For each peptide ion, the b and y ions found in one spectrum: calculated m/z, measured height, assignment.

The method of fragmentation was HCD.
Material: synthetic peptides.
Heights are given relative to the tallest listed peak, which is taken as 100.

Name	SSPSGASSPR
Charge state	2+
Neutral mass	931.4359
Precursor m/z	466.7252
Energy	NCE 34
MZ  RelativeIntensity  Ion
175.071  12  b2
175.119  39  y1
272.172  3  y2
359.204  6  y3
379.693  52  y8 2+
423.209  2  y9 2+
446.236  17  y4
517.273  10  y5
574.294  53  y6
661.326  100  y7
758.379  31  y8
END

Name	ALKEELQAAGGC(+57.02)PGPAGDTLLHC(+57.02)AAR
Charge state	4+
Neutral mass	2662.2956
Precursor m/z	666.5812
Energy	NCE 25
MZ  RelativeIntensity  Ion
175.119  1  y1
185.128  2  b2
246.156  1  y2
307.645  1  y5 2+
313.223  1  b3
317.193  1  y3
342.700  1  b6 2+
406.729  5  b7 2+
427.884  3  y12 3+
442.248  7  b8 2+
446.891  1  y13 3+
471.253  1  y8 2+
477.224  1  y4
477.766  4  b9 2+
479.242  29  y14 3+
506.277  2  b10 2+
532.585  4  y15 3+
534.788  2  b11 2+
557.277  2  y10 2+
570.600  1  y17 3+
571.309  2  b5
592.796  1  y11 2+
594.279  3  y18 3+
614.283  2  y5
614.803  4  b12 2+
617.958  2  y19 3+
641.322  11  y12 2+
660.644  1  y20 3+
669.833  9  y13 2+
684.393  4  b6
691.840  1  b14 2+
698.339  1  y21 3+
718.359  100  y14 2+
727.367  1  y6
798.375  5  y15 2+
812.451  4  b7
826.885  5  y16 2+
827.065  1  y24 3+
840.451  1  y7
855.396  21  y17 2+
883.488  6  b8
890.914  6  y18 2+
926.433  6  y19 2+
941.499  1  y8
954.525  5  b9
990.462  1  y20 2+
1011.547  2  b10
1056.526  1  y9
1068.568  3  b11
1113.547  1  y10
1184.584  1  y11
1228.599  5  b12
1281.637  1  y12
1338.658  1  y13
1382.673  1  b14
1435.711  1  y14
END

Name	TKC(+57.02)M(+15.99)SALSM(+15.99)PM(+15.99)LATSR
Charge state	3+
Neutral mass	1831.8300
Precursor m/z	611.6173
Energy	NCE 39
MZ  RelativeIntensity  Ion
175.119  51  y1
230.150  22  b2
262.151  10  y2
363.199  27  y3
390.181  12  b3
396.208  46  y7 2+
434.236  66  y4
547.320  100  y5
624.248  5  b5
694.355  27  y6
695.285  14  b6
791.408  49  y7
808.369  8  b7
895.401  5  b8
1042.437  7  b9
END

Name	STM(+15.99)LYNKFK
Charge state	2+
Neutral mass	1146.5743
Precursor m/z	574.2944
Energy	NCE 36
MZ  RelativeIntensity  Ion
147.113  45  y1
189.087  42  b2
294.181  51  y2
336.122  29  b3
350.195  1  y5 2+
406.737  5  y6 2+
422.276  30  y3
449.206  11  b4
480.255  19  y7 2+
530.778  12  y8 2+
536.319  44  y4
612.270  4  b5
699.382  100  y5
812.466  80  y6
959.502  20  y7
1001.476  1  b8
END

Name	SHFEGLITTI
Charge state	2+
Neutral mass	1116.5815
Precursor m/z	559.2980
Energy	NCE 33
MZ  RelativeIntensity  Ion
132.102  21  y1
225.098  36  b2
233.150  50  y2
334.197  4  y3
336.161  1  b6 2+
372.167  20  b3
392.703  1  b7 2+
443.227  4  b8 2+
501.209  13  b4
558.231  26  b5
671.315  100  b6
784.399  29  b7
885.446  6  b8
986.494  1  b9
END

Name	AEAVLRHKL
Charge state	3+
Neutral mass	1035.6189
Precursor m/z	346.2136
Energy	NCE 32
MZ  RelativeIntensity  Ion
132.102  10  y1
201.087  63  b2
260.197  25  y2
333.724  18  y5 2+
383.258  13  y6 2+
397.256  13  y3
418.777  15  y7 2+
553.357  51  y4
666.441  100  y5
765.509  31  y6
836.547  7  y7
END

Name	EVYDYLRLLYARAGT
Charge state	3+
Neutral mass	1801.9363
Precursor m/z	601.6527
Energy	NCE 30
MZ  RelativeIntensity  Ion
120.066  2  y1
177.087  1  y2
229.118  21  b2
238.135  1  y5 2+
248.124  1  y3
319.666  5  y6 2+
376.208  1  y7 2+
392.182  1  b3
404.225  3  y4
432.751  1  y8 2+
470.232  1  b7 2+
475.262  16  y5
507.209  1  b4
510.801  18  y9 2+
526.774  1  b8 2+
567.343  31  y10 2+
638.326  41  y6
648.875  63  y11 2+
706.388  72  y12 2+
751.410  5  y7
787.920  100  y13 2+
837.454  4  y14 2+
842.446  1  b14 2+
864.494  3  y8
939.457  1  b7
1052.541  1  b8
1165.625  1  b9
END

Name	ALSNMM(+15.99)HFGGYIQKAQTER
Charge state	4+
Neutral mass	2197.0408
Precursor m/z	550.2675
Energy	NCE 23
MZ  RelativeIntensity  Ion
175.119  1  y1
185.128  12  b2
272.160  1  b3
430.733  1  y7 2+
474.707  1  b8 2+
487.275  1  y8 2+
533.268  3  y4
561.275  3  y14 3+
597.317  1  y10 2+
604.305  2  y5
604.956  4  y15 3+
625.828  3  y11 2+
642.970  8  y16 3+
671.980  100  y17 3+
699.362  2  y12 2+
709.675  5  y18 3+
732.400  2  y6
767.892  2  y13 2+
860.458  1  y7
906.930  1  y15 2+
END

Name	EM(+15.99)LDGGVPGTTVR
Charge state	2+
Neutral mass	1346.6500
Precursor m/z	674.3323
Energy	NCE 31
MZ  RelativeIntensity  Ion
175.119  5  y1
277.085  20  b2
315.682  1  y6 2+
375.235  2  y3
390.169  4  b3
533.304  4  y5
619.239  2  b6
630.357  100  y6
718.308  4  b7
729.425  5  y7
786.447  8  y8
843.468  26  y9
958.495  29  y10
1071.579  23  y11
END

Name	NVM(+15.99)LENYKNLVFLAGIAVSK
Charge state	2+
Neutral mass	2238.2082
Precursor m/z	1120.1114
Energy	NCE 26
MZ  RelativeIntensity  Ion
234.145  35  y2
333.213  18  y3
361.154  52  b3
404.250  100  y4
474.238  16  b4
574.356  64  y6
603.281  38  b5
645.393  66  y7
667.842  33  b11 2+
741.376  62  b12 2+
758.477  16  y8
797.919  35  b13 2+
818.975  12  y15 2+
833.437  43  b14 2+
861.948  73  b15 2+
880.387  17  b7
883.496  9  y16 2+
905.545  58  y9
918.490  28  b16 2+
940.038  14  y17 2+
954.008  18  b17 2+
1004.614  37  y10
1013.556  86  y18 2+
1117.698  18  y11
1231.741  61  y12
1235.609  12  b10
1334.677  19  b11
1359.836  42  y13
1522.899  32  y14
1594.830  13  b13
1636.942  36  y15
1665.867  14  b14
1765.985  15  y16
1835.972  18  b16
END

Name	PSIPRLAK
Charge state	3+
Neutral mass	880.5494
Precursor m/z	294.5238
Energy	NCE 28
MZ  RelativeIntensity  Ion
147.113  5  y1
185.092  6  b2
218.150  2  y2
276.169  7  b5 2+
292.698  25  y5 2+
298.176  1  b3
331.234  2  y3
332.711  2  b6 2+
349.240  2  y6 2+
368.229  1  b7 2+
392.756  3  y7 2+
487.335  2  y4
584.388  100  y5
664.414  1  b6
697.472  1  y6
END